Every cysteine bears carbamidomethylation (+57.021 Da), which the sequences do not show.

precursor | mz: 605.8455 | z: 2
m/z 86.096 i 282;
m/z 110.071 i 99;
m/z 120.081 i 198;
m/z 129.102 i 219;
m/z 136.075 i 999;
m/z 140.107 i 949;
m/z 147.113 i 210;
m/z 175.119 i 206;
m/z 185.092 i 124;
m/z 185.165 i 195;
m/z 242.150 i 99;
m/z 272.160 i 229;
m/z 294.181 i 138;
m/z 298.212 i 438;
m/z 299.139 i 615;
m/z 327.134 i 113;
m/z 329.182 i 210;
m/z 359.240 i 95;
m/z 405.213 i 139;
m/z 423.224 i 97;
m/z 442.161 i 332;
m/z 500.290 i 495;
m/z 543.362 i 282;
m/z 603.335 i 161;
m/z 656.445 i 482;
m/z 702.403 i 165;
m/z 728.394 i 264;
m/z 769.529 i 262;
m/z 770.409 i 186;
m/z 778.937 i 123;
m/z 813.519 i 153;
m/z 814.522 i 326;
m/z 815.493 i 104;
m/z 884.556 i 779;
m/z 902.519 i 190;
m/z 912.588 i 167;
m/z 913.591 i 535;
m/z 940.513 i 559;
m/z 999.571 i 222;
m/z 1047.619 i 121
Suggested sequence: YYDILK(prop)K(prop)R, highly likely, 90%
PTMs: propionylation on K6 and propionylation on K7; Mass error: +0.6 ppm; Backbone bonds with an ion: 7 of 7; Protein: ATP-dependent RNA helicase DHX15 (DHX15, O43143)
Fragment annotation: 175.119: y1, 359.240: y2, 543.362: y3, 656.445: y4, 769.529: y5, 884.556: y6, 1047.619: y7, 327.134: b2, 442.161: b3, 299.139: a2, 86.096: L/I immonium, 136.075: Y immonium

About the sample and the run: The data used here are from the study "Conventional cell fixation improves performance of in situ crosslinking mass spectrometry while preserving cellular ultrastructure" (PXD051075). The study covers Escherichia coli and Homo sapiens. Experimental condition: strain: A549; material: cells; treatment: no fixation; dose: 1 mM labeling reagent; time: 30 min labeling; medium: Ham's F-12K with 10% FBS. The proteins underwent trypsin digestion. Which instrument and fragmentation? Orbitrap Eclipse and HCD.